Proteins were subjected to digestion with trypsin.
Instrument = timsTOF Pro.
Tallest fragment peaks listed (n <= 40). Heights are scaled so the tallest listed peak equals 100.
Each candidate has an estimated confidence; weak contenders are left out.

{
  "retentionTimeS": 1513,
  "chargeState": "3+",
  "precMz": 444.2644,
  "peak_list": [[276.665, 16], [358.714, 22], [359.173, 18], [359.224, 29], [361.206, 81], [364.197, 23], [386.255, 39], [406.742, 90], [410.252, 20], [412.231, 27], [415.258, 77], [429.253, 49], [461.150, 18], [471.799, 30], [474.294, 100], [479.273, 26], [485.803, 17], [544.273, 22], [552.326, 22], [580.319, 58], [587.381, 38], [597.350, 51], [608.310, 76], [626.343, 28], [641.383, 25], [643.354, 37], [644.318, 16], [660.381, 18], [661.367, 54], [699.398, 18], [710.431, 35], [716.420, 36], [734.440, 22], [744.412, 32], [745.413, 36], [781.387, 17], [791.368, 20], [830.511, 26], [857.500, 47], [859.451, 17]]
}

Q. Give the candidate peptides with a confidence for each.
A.
1) TRKPNFLIVDK (confidence 99%)

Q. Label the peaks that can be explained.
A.
358.71,y6-H2O 2+
359.17,PNF internal
361.21,y3
364.20,b6-NH3 2+
386.26,b3
429.25,b7 2+
474.29,y4
485.80,b8 2+
580.32,b5-NH3
587.38,y5
597.35,b5
716.42,y6-H2O
734.44,y6
744.41,b6
857.50,b7

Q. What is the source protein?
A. Guided entry of tail-anchored proteins factor 1 (XAT740_LOCUS52285, A0A816DAV1, Adineta ricciae), residues 46 to 56 (other genes whose proteins hold it: 6).

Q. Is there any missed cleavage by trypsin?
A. Count: 1. Location: after R2.

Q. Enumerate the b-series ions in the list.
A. b3, b5, b6, b7 and b8.

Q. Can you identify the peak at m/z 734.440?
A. The peak at m/z 734.440 belongs to y6, i.e. the last 6 residues (FLIVDK), charge 1+.